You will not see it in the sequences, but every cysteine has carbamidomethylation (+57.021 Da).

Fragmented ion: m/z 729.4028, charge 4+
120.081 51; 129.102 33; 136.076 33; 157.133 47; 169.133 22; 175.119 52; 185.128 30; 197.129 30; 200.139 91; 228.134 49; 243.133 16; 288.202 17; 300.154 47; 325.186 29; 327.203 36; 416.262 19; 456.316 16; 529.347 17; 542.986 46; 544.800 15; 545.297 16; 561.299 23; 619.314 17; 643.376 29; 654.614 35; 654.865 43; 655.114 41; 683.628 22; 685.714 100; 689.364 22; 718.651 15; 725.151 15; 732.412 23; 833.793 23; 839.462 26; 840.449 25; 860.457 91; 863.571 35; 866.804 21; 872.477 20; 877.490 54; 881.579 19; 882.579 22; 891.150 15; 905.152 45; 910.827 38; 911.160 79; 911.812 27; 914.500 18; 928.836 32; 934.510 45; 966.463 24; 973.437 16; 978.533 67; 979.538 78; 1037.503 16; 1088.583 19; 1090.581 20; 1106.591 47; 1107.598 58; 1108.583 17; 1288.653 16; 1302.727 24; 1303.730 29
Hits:
1. LADVYQAELRELRLRLDQLTANSAR 0.90
Monoisotopic mass: 2913.5785 Da
Error: +1.2 ppm
Bonds covered: 10 of 24
Protein match: Glial fibrillary acidic protein (GFAP, P14136)
Measured neutral mass: 2913.582 Da
Fragment ions: 685.714: b17+++ | 860.457: y8 | 911.160: y23+++ iso1 | 175.119: y1 | 157.133: a2 | 300.154: b3 | 542.986: y14+++ | 934.510: y24+++ | 654.865: y22++++ iso1 | 655.114: y22++++ iso2 | 910.827: y23+++ | 654.614: y22++++ | 136.076: Y immonium | 185.128: b2 | 839.462: y21+++ | 732.412: y7 | 872.477: y22+++ | 1088.583: y10 | 619.314: y6 | 1288.653: b11 | 725.151: precursor-NH3++++

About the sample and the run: The sample material stems from Homo sapiens. Enzyme: trypsin. Fragmentation technique: HCD.